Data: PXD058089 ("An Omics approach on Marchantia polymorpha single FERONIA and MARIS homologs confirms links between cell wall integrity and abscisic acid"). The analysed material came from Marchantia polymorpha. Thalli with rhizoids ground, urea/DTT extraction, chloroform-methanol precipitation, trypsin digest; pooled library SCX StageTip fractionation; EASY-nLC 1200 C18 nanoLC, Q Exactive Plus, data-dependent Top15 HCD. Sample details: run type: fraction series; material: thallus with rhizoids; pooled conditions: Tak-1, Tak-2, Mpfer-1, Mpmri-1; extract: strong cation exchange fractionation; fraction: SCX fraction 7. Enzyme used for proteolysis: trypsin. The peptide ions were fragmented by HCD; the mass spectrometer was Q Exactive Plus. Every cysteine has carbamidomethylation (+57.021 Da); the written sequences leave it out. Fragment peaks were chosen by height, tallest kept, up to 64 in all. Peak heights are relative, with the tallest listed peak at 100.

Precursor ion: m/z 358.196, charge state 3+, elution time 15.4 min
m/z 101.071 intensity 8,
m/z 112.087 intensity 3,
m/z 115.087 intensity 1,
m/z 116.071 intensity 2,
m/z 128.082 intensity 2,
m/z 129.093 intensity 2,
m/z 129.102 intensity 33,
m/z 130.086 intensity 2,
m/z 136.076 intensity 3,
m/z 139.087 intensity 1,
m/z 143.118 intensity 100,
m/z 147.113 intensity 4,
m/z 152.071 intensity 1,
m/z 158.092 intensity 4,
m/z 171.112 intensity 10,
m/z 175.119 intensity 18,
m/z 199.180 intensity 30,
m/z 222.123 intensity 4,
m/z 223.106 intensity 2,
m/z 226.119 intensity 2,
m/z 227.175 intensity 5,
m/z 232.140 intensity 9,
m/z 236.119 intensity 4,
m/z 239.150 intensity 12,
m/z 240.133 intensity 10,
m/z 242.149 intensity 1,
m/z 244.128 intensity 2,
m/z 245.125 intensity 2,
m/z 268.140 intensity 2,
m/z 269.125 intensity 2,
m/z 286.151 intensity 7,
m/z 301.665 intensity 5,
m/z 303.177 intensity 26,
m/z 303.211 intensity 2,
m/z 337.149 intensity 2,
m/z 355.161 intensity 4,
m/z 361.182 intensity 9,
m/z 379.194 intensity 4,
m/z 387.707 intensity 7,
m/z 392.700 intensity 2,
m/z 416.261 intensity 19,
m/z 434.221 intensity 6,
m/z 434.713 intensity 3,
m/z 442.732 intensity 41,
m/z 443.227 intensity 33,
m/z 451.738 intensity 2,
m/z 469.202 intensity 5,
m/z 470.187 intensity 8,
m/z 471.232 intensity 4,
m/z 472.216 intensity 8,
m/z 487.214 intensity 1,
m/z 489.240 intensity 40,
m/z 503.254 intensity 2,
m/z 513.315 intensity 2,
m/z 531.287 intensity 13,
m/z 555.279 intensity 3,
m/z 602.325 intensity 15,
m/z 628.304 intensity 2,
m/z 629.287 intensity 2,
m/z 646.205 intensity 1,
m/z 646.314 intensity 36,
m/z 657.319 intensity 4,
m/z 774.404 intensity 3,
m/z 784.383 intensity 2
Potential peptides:
1. GIQKDDIQR (0.99)
Mods: none
Monoisotopic mass: 1071.5673 Da
Order taken from the database: G1-I2
Matched peaks:
  175.119 y1
  303.177 y2
  416.261 y3
  531.287 y4
  646.314 y5
  774.404 y6
  387.707 y6^2
  451.738 y7^2
  171.112 b2
  657.319 b6
  158.092 y1-NH3
  286.151 y2-NH3
  628.304 y5-H2O
  629.287 y5-NH3
  379.194 y6-NH3^2
  442.732 y7-H2O^2
  443.227 y7-NH3^2
  143.118 a2
  242.149 internal IQ
  244.128 internal KD
  487.214 internal QKDD
  101.071 Imm-Q
  112.087 Imm-R-NH3